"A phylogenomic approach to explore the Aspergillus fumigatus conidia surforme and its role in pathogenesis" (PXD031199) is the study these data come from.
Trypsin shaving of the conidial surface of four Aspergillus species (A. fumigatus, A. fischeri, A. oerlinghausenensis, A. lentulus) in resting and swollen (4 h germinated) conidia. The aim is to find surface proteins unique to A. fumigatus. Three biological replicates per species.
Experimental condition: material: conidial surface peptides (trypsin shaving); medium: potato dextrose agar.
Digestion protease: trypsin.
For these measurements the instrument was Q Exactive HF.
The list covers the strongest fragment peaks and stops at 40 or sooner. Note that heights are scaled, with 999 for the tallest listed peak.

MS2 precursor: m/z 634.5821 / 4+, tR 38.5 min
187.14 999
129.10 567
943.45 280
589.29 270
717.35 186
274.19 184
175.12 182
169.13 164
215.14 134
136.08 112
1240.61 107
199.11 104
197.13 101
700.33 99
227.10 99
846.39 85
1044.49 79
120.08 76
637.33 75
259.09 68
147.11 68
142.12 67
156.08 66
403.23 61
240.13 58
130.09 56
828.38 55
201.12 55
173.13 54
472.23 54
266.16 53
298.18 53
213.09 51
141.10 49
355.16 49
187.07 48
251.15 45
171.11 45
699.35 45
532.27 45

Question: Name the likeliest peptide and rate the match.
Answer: TIEELHKTSQKPVTPEQGEEVR
Match probability: 0.99

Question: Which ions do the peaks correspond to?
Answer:
171.11  internal-TP-CO
173.13  internal-VT-CO
175.12  y(1)
187.07  internal-GE
187.14  a(2)
197.13  b(2)-H2O
199.11  internal-TP
201.12  internal-VT
215.14  b(2)
227.10  internal-PE
251.15  internal-LH
259.09  internal-EE
266.16  internal-HK
274.19  y(2)
298.18  internal-PVT
355.16  internal-PEQ
403.23  y(3)
472.23  y(8)^2+
532.27  y(4)
589.29  y(5)
699.35  y(6)-H2O
717.35  y(6)
828.38  y(7)-H2O
846.39  y(7)
943.45  y(8)
1044.49  y(9)
1240.61  y(11)

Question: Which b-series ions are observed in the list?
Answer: b2.

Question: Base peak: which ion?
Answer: That's a(2) at m/z 187.14, in other words the first 2 residues (TI), charge 1+, minus CO.

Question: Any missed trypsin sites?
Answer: Uncut after K7; total 1.